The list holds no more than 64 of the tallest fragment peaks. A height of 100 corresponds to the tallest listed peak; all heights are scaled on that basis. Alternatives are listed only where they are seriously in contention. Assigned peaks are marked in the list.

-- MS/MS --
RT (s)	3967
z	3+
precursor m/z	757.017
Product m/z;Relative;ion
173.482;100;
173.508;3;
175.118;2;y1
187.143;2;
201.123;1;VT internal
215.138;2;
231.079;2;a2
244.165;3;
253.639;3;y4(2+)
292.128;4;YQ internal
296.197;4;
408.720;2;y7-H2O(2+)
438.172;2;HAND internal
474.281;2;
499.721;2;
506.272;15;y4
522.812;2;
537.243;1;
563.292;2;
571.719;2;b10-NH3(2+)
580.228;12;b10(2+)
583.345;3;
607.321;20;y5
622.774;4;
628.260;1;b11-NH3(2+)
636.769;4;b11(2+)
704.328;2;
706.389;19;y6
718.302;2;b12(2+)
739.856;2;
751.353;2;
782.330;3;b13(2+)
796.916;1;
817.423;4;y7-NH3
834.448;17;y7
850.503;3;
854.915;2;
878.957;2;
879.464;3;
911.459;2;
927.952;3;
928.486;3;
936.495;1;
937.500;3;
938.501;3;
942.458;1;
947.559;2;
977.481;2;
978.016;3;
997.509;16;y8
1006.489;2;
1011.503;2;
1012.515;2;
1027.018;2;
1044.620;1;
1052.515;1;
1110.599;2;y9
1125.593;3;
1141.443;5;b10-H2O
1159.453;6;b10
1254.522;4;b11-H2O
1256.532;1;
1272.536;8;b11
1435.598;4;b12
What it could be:
  C(+58.01)PNSYVHANDIYQVTPAYR - 0.90
Modifications: carboxymethylation on C1 | Formula: C100H145N27O32S | Calculated monoisotopic mass: 2268.0270 Da | Bonds covered: 7 of 18 | Residues whose order the peaks leave open: C1-D10, P16-Y18

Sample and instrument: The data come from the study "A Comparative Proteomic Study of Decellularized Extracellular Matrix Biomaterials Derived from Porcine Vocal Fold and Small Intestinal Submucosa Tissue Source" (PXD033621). Sample: Sus scrofa. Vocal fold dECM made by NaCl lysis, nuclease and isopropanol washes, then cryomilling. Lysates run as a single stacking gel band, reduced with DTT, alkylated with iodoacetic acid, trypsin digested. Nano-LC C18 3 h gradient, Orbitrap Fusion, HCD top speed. Proteolysis was carried out with trypsin. Spectra from Orbitrap Fusion.